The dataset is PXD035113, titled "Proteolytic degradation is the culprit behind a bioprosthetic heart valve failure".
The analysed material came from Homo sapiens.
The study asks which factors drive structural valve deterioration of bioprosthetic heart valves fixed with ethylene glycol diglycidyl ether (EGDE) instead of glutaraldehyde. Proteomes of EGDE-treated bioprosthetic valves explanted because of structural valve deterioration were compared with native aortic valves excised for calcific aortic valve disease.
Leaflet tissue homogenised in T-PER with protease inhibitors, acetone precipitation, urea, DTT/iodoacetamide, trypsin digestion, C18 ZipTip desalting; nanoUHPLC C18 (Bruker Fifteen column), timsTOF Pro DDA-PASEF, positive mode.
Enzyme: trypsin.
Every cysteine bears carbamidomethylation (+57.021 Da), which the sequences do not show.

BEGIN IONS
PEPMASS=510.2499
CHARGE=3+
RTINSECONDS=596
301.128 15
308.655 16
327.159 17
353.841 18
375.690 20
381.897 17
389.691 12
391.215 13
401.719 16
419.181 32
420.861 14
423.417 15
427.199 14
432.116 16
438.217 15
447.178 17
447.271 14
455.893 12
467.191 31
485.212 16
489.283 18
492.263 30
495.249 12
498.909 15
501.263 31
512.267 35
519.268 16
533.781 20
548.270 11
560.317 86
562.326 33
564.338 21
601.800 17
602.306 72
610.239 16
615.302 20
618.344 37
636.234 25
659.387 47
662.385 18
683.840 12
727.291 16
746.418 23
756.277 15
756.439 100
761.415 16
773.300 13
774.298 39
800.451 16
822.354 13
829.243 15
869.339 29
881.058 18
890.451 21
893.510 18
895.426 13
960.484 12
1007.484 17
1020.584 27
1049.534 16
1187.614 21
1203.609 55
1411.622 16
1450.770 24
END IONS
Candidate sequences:
#1 YYHGDHPVANSLR (99%)
PTMs: none; Chemical formula: C68H97N21O20; Calculated monoisotopic mass: 1527.7219 Da; Precursor mass error: +3.9 ppm; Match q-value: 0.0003; Observed mass: 1527.728 Da; Order not fixed by the main ion series: H3-D5, N10-R13
Fragment ions:
756.44	y_7+
560.32	y_5+
659.39	y_6+
636.23	b_5+
489.28	y_4+
893.51	y_8+
601.80	y_11++
447.18	internal HGDH
485.21	b_8++
773.30	b_6+
455.89	y_12+++